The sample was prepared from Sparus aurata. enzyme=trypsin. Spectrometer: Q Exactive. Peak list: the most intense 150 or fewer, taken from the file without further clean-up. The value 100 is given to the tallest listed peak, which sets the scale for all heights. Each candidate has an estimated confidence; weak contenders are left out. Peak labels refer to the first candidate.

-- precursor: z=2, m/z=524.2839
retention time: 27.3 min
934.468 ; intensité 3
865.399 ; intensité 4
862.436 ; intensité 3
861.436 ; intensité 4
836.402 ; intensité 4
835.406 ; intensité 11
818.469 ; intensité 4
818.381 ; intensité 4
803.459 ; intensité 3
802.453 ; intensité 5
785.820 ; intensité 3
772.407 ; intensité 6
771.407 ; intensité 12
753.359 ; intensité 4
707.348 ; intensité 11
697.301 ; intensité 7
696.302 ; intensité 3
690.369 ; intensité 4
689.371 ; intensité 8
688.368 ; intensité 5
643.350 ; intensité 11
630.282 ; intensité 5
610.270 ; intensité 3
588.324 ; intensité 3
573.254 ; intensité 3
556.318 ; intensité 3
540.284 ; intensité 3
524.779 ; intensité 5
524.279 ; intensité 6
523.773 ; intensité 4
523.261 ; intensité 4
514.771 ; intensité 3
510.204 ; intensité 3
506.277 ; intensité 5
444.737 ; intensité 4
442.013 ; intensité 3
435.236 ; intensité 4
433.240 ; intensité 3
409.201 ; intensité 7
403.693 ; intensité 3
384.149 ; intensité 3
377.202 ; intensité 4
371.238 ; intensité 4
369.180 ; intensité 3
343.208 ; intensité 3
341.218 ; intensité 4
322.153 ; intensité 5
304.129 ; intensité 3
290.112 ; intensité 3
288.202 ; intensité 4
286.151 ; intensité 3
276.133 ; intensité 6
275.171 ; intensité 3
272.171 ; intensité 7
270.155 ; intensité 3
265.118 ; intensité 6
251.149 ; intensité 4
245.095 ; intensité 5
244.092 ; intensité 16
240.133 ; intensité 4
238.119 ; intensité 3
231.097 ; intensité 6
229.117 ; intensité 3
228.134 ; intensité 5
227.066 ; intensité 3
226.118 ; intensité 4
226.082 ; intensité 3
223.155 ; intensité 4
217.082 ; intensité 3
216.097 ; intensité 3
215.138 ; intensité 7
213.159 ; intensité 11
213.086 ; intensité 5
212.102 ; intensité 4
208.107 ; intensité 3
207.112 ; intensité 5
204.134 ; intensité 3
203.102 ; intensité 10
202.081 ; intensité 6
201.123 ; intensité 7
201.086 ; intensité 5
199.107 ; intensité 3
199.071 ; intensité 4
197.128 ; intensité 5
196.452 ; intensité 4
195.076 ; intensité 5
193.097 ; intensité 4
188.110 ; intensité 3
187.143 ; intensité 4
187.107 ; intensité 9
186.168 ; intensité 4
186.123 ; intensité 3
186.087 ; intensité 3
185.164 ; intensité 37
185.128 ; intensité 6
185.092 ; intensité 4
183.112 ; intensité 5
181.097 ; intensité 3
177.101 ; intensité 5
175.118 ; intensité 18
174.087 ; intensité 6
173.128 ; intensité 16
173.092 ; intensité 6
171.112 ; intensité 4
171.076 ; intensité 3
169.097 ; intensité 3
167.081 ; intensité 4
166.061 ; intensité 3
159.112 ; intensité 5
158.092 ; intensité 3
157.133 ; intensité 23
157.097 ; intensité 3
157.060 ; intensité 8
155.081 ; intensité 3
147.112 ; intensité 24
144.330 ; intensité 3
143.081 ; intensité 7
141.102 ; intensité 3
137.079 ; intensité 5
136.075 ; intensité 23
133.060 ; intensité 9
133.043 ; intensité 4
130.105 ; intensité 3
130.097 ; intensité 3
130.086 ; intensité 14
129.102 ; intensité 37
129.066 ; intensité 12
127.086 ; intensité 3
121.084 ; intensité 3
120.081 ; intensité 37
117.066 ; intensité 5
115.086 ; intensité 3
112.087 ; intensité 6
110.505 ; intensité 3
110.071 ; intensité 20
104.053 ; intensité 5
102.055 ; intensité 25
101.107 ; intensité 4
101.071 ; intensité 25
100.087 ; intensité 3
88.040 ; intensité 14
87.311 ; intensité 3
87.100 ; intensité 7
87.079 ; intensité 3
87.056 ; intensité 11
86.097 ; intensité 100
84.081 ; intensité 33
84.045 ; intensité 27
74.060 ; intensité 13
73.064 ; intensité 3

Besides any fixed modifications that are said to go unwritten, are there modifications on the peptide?
Yes. Modification entry: oxidation on M8.

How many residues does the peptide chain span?
Its length is 9 residues.

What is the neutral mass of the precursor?
1046.553 Da, found by subtracting 1.00728 from the m/z and multiplying the difference by 2.

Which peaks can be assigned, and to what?
175.118 y1 +R
322.153 y2 +M(+15.99)
435.236 y3 +I
506.277 y4 +A
707.348 y6 +SN
835.406 y7 +Q
934.468 y8 +V
213.159 b2 +IV
341.218 b3 +Q
158.092 y1-NH3
371.238 y3-CH4SO
556.318 y5-CH4SO
643.350 y6-CH4SO
771.407 y7-CH4SO
818.381 y7-NH3
409.201 y7-H2O++
185.164 a2
524.279 precursor++
84.045 imm. Q-NH3
86.097 imm. L/I
87.056 imm. N
101.071 imm. Q
104.053 imm. M
112.087 imm. R-NH3
87.100 imm. L/I 13C
186.168 a2 13C
524.779 precursor++ 13C
772.407 y7-CH4SO 13C
836.402 y7 13C

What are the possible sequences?
IVQSNAIM(+15.99)R (confidence 99%)

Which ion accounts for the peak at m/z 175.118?
That's y1 at m/z 175.118, in other words the last residue (R), charge 1+.

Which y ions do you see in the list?
y1, y2, y3, y4, y6, y7 and y8.

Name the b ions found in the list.
b2 and b3.